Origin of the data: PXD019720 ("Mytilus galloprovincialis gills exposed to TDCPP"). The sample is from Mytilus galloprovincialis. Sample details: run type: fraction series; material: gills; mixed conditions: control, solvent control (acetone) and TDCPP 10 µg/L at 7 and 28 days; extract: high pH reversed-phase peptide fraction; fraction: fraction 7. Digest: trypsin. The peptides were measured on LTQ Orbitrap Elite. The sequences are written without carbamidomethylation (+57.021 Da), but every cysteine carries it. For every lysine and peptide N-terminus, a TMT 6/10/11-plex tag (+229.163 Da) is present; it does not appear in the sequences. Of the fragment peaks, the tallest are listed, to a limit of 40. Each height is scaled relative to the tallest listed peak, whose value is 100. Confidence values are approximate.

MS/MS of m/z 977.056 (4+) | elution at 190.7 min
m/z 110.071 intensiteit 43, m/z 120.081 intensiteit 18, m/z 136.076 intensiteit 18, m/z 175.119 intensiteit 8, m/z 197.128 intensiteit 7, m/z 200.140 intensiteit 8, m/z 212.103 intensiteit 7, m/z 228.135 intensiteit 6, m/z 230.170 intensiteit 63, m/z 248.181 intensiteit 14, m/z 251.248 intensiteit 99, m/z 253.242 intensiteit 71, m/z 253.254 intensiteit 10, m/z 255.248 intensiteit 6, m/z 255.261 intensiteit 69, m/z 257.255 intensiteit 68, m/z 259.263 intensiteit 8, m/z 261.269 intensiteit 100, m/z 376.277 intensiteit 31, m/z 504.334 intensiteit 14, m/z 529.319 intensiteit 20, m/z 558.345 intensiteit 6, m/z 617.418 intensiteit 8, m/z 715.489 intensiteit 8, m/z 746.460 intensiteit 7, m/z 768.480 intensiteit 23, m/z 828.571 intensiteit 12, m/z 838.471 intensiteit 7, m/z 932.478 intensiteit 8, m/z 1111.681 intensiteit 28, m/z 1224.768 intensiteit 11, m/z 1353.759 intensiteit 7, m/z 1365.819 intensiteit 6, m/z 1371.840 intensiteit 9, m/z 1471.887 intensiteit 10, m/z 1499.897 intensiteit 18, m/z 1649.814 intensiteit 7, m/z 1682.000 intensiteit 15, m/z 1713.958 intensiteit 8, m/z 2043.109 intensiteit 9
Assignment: AGKLPGEIFQVTYSLEYGQDKFEIQK 99%
Chemical formula: C170[13C]16H290N36[15N]4O50 | Calculated mass: 3904.1798 Da | Intensity explained: 32% | From protein: Adenine phosphoribosyltransferase (MGAL_10B051892, A0A8B6F1T7) | Protein's organism: Mytilus galloprovincialis
Peaks accounted for: y1 at 376.277, y2 at 504.334, y3 at 617.418, y4 at 746.460, y7 at 1365.819, y10 at 1713.958, y13 at 2043.109, b3 at 715.489, b4 at 828.571, b7 at 1111.681, b8 at 1224.768, b9 at 1371.840, b10 at 1499.897, b12-H2O at 1682.000, imm. F at 120.081, imm. Y at 136.076, cleaved tag at 230.170